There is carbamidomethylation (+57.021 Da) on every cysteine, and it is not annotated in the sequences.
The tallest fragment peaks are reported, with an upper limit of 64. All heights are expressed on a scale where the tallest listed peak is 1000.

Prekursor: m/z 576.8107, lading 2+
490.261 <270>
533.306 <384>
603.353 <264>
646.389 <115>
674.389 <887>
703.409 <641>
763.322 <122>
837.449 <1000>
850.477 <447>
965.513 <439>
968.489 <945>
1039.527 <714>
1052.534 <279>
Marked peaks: {"490.261": "y4", "603.353": "y5", "674.389": "y6", "837.449": "y7", "968.489": "y8", "1039.527": "y9"}
Suggested sequence: IAMYAIDSLR
Confidence in the match: 0.99
PTMs: none
Calculated mass: 1151.6009 Da
Precursor mass error: +5.2 ppm
Bond coverage: 6 of 9
Measured neutral mass: 1151.607 Da
Stretches of unproven order: D7-R10

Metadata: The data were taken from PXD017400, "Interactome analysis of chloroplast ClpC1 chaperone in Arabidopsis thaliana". Taxon: Arabidopsis thaliana. Recorded for this sample: material: rosette leaf, StrepTactin affinity eluate. Digestion protease: trypsin. Data were collected on Q Exactive.